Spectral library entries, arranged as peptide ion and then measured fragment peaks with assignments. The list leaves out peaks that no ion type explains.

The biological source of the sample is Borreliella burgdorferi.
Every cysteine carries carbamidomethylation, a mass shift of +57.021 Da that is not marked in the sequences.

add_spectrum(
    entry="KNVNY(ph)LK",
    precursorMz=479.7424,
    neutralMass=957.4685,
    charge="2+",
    mass=[84.0808, 86.0964, 87.0553, 129.1022, 130.0862, 147.1127, 226.1186, 243.1452, 324.2036, 325.1875, 342.2140],
    intensity=[666, 778, 211, 740, 317, 520, 310, 772, 394, 217, 999],
    ion=["imm. K-NH3", "imm. L/I", "imm. N", "y1-H2O+", "y1-NH3+", "y1+", "b2-NH3+", "b2+", "b3-H2O+", "b3-NH3+", "b3+"]
)
How sure: very likely

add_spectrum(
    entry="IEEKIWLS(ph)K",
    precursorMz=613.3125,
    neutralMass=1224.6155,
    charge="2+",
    mass=[86.0979, 129.1035, 130.0873, 147.1143, 215.1412, 243.1354, 258.1480, 372.1778, 500.2789],
    intensity=[999, 363, 62, 91, 96, 82, 154, 71, 46],
    ion=["imm. L/I", "y1-H2O+", "y1-NH3+", "y1+", "a2+", "b2+", "y4-H3PO4++", "b3+", "b4+"]
)
How sure: near certain